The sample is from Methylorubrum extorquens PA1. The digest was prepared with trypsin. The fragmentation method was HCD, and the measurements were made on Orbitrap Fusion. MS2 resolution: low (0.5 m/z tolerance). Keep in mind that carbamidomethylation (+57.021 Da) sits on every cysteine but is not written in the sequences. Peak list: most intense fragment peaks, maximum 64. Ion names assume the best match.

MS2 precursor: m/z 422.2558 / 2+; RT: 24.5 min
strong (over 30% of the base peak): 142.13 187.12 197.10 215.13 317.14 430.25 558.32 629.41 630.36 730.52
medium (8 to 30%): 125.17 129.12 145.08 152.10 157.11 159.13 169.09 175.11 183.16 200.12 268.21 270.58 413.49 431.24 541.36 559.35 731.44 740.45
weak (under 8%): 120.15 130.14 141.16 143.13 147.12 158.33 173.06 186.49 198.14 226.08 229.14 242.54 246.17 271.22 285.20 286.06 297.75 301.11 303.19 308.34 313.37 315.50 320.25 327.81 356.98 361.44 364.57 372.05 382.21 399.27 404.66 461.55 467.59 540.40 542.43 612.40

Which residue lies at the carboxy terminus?
It is arginine (R).

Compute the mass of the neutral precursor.
It comes to 842.497 Da, via (m/z − 1.00728) × 2.

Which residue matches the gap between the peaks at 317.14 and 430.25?
With a residue mass of 113.08, leucine or isoleucine (L/I) matches the gap of 113.11.

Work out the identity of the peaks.
175.11 [y1 +R], 246.17 [y2 +A], 317.14 [y3 +A], 430.25 [y4 +I], 558.32 [y5 +Q], 629.41 [y6 +A], 730.52 [y7 +T], 215.13 [b2 +LT], 157.11 [y1-18], 229.14 [y2-17], 541.36 [y5-17], 612.40 [y6-17], 197.10 [b2-18], 268.21 [b3-18], 187.12 [a2], 413.49 [parent-18^2], 431.24 [y4 M+1], 542.43 [y5-17 M+1], 559.35 [y5 M+1], 630.36 [y6 M+1], 731.44 [y7 M+1]

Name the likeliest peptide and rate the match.
  LTAQIAAR 0.99

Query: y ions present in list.
y1, y2, y3, y4, y5, y6 and y7.

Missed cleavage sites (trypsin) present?
Missed cleavages: none.